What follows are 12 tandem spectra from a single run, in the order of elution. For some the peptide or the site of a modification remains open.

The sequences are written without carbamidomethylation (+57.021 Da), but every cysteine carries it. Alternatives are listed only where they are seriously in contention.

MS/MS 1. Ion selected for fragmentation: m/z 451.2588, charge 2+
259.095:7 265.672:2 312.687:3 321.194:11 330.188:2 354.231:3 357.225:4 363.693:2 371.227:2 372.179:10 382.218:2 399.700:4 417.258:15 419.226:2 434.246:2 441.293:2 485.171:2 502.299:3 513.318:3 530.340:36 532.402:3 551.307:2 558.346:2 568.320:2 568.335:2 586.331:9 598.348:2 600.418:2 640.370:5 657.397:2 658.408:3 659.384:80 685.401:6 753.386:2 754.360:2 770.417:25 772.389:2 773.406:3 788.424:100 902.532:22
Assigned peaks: {"259.095": "int EE", "265.672": "y4++", "321.194": "y5-H2O++", "371.227": "int ELK", "372.179": "b3+", "417.258": "y3+", "513.318": "y4-NH3+", "530.340": "y4+", "659.384": "y5+", "770.417": "y6-H2O+", "788.424": "y6+"}
Match: IEELKNR
Estimated confidence: 90%

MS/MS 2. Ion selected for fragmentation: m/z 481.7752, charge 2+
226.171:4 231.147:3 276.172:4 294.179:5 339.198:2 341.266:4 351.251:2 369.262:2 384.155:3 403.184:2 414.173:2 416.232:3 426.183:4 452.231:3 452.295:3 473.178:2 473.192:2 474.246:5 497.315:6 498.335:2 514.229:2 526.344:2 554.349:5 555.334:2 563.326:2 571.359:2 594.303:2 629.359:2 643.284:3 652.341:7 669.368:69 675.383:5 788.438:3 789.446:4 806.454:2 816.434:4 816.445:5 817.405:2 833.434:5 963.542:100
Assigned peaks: {"276.172": "y2-H2O+", "294.179": "y2+", "341.266": "a3+", "351.251": "b3-H2O+", "369.262": "b3+", "497.315": "b4+", "526.344": "a5+", "554.349": "b5+", "652.341": "b6-NH3+", "669.368": "b6+", "788.438": "y7-H2O+", "806.454": "y7+", "816.434": "b7+"}
Match: RIVQGDFK
Estimated confidence: 99%

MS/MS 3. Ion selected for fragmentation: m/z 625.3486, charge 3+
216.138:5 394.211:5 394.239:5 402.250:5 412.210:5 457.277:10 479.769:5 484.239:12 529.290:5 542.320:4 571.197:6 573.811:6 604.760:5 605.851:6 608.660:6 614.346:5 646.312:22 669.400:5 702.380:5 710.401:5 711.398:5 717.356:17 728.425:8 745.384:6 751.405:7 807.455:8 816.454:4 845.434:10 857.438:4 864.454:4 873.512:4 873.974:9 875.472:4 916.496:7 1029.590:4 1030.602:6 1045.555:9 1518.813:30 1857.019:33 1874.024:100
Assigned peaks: {"402.250": "y3+", "457.277": "b4+", "479.769": "y8++", "573.811": "y10++", "605.851": "b12-H2O++", "614.346": "y11-H2O++", "646.312": "y5+", "711.398": "b7-NH3+", "717.356": "y6+", "728.425": "b7+", "751.405": "y14-NH3++", "807.455": "y15-H2O++", "816.454": "y15++", "845.434": "y7+", "864.454": "y16-H2O++", "916.496": "b9+", "1029.590": "b10+", "1045.555": "y9+", "1518.813": "y14+", "1874.024": "precursor+"}
Match: KNLTTAVTSIKADELNR
Estimated confidence: 99%

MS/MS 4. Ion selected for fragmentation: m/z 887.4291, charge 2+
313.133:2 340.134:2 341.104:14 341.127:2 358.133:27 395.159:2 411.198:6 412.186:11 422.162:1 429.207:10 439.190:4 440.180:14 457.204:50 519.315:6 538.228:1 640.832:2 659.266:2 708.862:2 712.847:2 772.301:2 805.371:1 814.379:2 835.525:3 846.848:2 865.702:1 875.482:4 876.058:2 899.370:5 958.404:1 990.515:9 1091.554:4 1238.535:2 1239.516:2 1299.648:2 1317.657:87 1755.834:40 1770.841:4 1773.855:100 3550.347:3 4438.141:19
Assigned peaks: {"341.104": "b3-NH3+", "358.133": "b3+", "429.207": "a4+", "439.190": "b4-H2O+", "440.180": "b4-NH3+", "457.204": "b4+", "519.315": "y5+", "708.862": "y13++", "875.482": "y8+", "899.370": "b8+", "990.515": "y9+", "1091.554": "y10+", "1299.648": "y12-H2O+", "1317.657": "y12+", "1773.855": "precursor+"}
Match: QDNVPETDENITGLTK
Estimated confidence: 90%

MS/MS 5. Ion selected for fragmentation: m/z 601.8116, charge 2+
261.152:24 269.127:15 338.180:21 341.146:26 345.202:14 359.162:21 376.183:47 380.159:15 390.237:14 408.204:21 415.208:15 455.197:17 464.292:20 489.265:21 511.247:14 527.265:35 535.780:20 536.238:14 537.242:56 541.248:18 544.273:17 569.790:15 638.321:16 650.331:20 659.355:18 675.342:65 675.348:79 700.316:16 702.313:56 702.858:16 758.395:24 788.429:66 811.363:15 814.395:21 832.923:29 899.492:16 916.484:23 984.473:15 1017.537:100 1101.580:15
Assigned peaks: {"261.152": "y2+", "269.127": "b3-H2O+", "338.180": "y5++", "359.162": "y3-NH3+", "376.183": "y3+", "489.265": "y4+", "511.247": "b5-NH3+", "535.780": "y9-H2O++", "675.348": "y5+", "788.429": "y6+", "916.484": "y7+", "1017.537": "y8+"}
Match: NATQLWLDNK
Estimated confidence: 99%

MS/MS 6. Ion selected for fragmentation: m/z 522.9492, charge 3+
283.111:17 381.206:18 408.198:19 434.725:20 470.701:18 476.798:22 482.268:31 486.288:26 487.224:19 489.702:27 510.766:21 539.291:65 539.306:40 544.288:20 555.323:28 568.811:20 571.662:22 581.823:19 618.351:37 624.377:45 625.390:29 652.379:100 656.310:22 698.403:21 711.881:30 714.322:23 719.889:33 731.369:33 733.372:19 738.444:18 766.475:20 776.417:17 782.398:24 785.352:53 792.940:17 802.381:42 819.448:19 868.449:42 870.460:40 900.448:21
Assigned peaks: {"482.268": "b4+", "539.291": "b5+", "568.811": "b10++", "618.351": "b11++", "624.377": "a6+", "652.379": "b6+", "714.322": "y6-NH3+", "785.352": "y7-NH3+", "802.381": "y7+"}
Match: RPIDGLIAYHVANQ
Estimated confidence: 90%

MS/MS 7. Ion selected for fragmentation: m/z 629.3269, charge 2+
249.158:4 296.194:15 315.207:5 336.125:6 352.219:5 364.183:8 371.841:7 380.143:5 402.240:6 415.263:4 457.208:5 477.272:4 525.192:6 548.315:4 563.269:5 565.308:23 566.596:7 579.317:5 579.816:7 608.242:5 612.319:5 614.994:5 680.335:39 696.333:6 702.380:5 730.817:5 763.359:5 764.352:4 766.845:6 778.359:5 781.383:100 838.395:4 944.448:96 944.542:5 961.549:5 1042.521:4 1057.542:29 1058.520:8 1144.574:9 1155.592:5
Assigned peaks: {"296.194": "b3-H2O+", "380.143": "int YTD", "402.240": "y3+", "477.272": "b4+", "565.308": "y4+", "680.335": "y5+", "764.352": "y6-NH3+", "781.383": "y6+", "838.395": "b7-H2O+", "944.448": "y7+", "1057.542": "y8+", "1144.574": "y9+"}
Match: LSLYTDYLNR
Estimated confidence: 99%

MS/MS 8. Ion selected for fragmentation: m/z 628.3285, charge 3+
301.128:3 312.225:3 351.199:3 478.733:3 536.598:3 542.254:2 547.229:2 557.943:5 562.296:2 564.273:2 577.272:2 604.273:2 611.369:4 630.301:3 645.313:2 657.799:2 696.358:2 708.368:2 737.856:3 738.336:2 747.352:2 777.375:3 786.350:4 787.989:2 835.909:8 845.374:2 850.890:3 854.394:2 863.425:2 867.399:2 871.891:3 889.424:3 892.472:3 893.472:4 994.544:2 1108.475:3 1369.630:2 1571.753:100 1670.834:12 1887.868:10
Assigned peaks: {"312.225": "b3+", "351.199": "y3+", "645.313": "y10++", "708.368": "y6-H2O+", "737.856": "y12++", "777.375": "y13-H2O++", "835.909": "y14++", "1571.753": "y13+", "1670.834": "y14+"}
Match: VLVPANYDREDFIFGK
Estimated confidence: 90%

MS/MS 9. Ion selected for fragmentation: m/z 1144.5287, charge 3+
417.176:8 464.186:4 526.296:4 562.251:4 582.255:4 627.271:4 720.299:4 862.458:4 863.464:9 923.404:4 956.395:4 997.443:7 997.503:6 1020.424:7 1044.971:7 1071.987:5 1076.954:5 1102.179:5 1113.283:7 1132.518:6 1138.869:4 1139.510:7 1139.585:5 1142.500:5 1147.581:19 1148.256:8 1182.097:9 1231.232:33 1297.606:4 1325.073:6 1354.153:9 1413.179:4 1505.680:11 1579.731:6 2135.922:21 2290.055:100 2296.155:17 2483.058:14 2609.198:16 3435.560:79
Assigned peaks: {"862.458": "y7+", "923.404": "b8+", "1020.424": "b18++", "1076.954": "b19++", "1138.869": "precursor-NH3+++", "1142.500": "b20++", "1325.073": "b24-H2O++", "1354.153": "y24++", "2135.922": "b19-NH3+", "2483.058": "b22+"}
Match: EFADFDVVDDTNAKDENNIMAQSPIDIYNK
Estimated confidence: 60%
Other contenders: something unlisted, probability 40%

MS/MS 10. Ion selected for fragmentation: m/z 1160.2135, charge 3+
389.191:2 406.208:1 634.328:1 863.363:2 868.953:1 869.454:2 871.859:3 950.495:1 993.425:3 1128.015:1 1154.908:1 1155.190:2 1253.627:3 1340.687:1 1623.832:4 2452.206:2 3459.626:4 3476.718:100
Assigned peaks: {"389.191": "y3-NH3+", "406.208": "y3+", "634.328": "y5+", "871.859": "y14++", "993.425": "y8+", "1623.832": "b15+"}
Match: LNDIENQTNAILNGLIYEDNDIEDDDIQMK
Estimated confidence: 60%
Other contenders: something unlisted, probability 40%

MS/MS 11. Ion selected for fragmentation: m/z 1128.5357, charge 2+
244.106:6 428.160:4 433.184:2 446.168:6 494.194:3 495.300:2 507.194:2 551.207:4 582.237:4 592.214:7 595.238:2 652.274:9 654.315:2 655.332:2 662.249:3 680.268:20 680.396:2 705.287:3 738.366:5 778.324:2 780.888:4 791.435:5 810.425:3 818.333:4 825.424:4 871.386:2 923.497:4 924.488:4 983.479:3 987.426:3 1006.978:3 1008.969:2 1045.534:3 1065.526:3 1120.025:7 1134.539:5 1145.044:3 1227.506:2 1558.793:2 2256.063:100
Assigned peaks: {"244.106": "b2+", "428.160": "b4-H2O+", "446.168": "b4+", "652.274": "a6+", "662.249": "b6-H2O+", "680.268": "b6+", "680.396": "y6+", "791.435": "y7-H2O+", "923.497": "y8+", "1006.978": "y17++", "1120.025": "precursor-NH3++", "1558.793": "y13-H2O+", "2256.063": "precursor+"}
Match: GWSDYAPEQWLNESVFSIK
Estimated confidence: 90%

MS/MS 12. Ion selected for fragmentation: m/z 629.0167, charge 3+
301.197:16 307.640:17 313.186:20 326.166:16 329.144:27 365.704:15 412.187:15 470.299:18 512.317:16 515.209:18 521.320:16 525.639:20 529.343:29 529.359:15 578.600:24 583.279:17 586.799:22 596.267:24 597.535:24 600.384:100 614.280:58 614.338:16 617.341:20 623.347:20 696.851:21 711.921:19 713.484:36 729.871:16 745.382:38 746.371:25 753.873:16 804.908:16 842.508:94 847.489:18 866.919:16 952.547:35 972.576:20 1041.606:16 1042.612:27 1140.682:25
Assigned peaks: {"313.186": "int IAQ", "329.144": "int AQE", "512.317": "y4-NH3+", "515.209": "b6-H2O+", "529.343": "y4+", "600.384": "y5+", "614.280": "b7-H2O+", "623.347": "precursor-NH3+++", "711.921": "y13-NH3++", "745.382": "b8+", "842.508": "y7+", "847.489": "y16-NH3++", "952.547": "y8-H2O+", "1041.606": "y9+", "1140.682": "y10+"}
Match: SSAEASVIVAQEIAQLIR
Estimated confidence: 90%

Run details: Species sampled: Flavobacterium johnsoniae. Sample conditions: medium: CYE medium. The proteins had been digested by trypsin. MS used: timsTOF Pro.